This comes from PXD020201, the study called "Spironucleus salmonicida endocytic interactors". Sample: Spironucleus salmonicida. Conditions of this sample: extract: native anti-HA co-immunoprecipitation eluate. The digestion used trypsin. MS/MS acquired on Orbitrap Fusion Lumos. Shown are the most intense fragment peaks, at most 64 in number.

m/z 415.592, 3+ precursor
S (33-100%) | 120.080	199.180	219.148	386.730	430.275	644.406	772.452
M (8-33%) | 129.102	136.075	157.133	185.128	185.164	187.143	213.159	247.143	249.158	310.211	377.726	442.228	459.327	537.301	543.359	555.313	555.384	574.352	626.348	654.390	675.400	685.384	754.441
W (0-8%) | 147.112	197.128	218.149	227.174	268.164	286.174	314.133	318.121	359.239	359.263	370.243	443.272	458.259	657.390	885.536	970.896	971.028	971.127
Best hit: FVLLPTDKIAK
Match probability: 0.99
Runners-up: nothing close
Modified residues: none | Formula: C60H101N13O15 | Monoisotopic mass: 1243.7540 Da | Protein: Kinase (SS50377_18486, V6LCH9) | Location: 847-857 | Organism: Spironucleus salmonicida | Observed mass: 1243.754 Da | Residues whose order the peaks leave open: F1-V2, K8-I9
Peak annotations:
120.080: F immonium
129.102: y1-H2O
147.112: y1
157.133: internal IA-CO
185.128: internal IA
185.164: internal VL-CO
199.180: internal LL-CO
213.159: internal VL
218.149: y2
219.148: a2
227.174: internal LL
247.143: b2
314.133: internal PTD
377.726: y7-H2O++
386.730: y7++
442.228: internal PTDK
443.272: y8++
458.259: internal TDKI
459.327: y4
555.313: internal PTDKI
574.352: y5
626.348: internal PTDKIA
657.390: y6-H2O
675.400: y6
754.441: y7-H2O
772.452: y7
885.536: y8